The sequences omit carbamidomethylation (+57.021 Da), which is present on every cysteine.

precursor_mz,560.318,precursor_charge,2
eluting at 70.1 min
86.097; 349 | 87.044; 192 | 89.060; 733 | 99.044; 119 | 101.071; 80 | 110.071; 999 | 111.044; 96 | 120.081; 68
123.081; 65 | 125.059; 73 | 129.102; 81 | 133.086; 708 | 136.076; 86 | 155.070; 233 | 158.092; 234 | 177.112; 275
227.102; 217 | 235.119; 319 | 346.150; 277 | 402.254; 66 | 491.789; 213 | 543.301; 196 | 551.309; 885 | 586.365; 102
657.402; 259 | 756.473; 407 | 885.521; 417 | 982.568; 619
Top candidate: HPEVAALLGGR
P(correct): 99%
Molecular formula: C49H82N16O14; Monoisotopic mass: 1118.6196 Da; Species: Chlamydomonas reinhardtii; Order taken from the database: A6-R11
Fragment matches:
86.10,immonium L/I
110.07,immonium H
158.09,y1-NH3
227.10,int(PE)
235.12,b2
346.15,b3-H2O
491.79,y10++
551.31,prec-H2O++
586.37,y6
657.40,y7
756.47,y8
885.52,y9
982.57,y10

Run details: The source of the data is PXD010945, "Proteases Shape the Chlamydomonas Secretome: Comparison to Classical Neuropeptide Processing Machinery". Sample: Chlamydomonas reinhardtii. Conditions of this sample: material: soluble secretome of mating gametes; extract: SDS-PAGE gel slice, tryptic digest. Peptides were produced with trypsin as the protease. Instrument of acquisition: Orbitrap Fusion.